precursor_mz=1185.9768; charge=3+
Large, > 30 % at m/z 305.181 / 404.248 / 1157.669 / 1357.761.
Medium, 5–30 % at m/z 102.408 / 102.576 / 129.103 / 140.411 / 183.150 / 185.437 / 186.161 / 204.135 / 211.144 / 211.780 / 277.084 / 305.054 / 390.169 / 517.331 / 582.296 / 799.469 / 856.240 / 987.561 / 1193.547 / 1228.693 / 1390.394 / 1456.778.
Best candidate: EM(+15.99)LPIVDKPTIQYIIEEAVEAGIEDIIIVTGK
Assignment confidence: 90%
Modifications: oxidation on M2
Chemical formula: C161H267N35O52S
Precursor mass error: +1.1 ppm
Explained intensity: 72%
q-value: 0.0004
Marked peaks: y2 (204.135), y3 (305.181), y4 (404.248), y5 (517.331), y9 (987.561), y11 (1157.669), y12 (1228.693), y13 (1357.761), b2 (277.084), b3 (390.169), y1-H2O (129.103), b5-H2O (582.296), internal-LP-CO (183.150), internal-LP (211.144)

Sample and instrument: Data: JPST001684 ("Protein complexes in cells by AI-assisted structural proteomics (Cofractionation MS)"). Biological source: Bacillus subtilis subsp. subtilis str. 168. Experimental condition: strain: 168. The proteins underwent trypsin digestion. Mass spectrometer: Q Exactive.